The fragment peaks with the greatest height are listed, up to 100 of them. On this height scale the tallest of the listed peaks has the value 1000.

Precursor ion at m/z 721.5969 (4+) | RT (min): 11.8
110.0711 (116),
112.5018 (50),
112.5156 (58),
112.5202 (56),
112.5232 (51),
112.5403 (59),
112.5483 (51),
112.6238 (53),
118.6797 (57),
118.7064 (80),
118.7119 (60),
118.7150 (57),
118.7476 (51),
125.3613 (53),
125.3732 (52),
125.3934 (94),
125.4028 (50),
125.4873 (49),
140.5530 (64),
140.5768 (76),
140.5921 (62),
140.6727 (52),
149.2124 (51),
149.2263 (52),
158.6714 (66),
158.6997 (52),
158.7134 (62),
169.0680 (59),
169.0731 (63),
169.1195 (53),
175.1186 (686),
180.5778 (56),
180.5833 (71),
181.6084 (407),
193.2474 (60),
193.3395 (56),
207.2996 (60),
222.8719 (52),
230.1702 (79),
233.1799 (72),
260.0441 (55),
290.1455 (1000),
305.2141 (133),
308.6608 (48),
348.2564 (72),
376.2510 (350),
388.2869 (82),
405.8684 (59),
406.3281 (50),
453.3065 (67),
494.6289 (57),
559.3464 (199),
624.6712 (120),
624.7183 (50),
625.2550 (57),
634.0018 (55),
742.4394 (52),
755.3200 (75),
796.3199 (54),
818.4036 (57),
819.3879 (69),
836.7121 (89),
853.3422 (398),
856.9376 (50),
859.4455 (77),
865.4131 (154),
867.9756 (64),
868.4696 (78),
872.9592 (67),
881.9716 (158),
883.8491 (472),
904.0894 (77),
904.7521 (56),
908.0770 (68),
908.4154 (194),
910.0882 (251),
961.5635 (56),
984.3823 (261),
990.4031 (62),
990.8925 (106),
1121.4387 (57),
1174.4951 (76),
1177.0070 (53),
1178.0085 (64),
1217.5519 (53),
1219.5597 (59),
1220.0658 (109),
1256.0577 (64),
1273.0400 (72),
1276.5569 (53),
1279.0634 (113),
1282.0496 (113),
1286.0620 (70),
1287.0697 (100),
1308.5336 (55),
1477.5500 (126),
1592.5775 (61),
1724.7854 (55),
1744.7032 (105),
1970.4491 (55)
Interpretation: [TMTpro]-APK[TMTpro]PDGPGGGPGGSHMGGNYGDDR with a sodium ion in place of a proton (+21.982 Da); the site is not settled
Certainty: 40%
Observed mass: 2882.358 Da
Ions assigned:
immonium H 110.0711
y1 175.1186
y2 290.1455
tag ion 305.2141
a1 348.2564
b1 376.2510
b3^2 453.3065
y5 625.2550
b15^3 634.0018
y7 796.3199
y23^3 836.7121
y8 853.3422
b22^3 865.4131
b14-H2O^2 872.9592
b14^2 881.9716
y9 984.3823
y10 1121.4387
y19 1744.7032

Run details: The material is from Homo sapiens. Recorded for this sample: material: Merkel cell carcinoma cells. Proteins were cut into peptides with trypsin. These are HCD spectra acquired on Orbitrap Eclipse.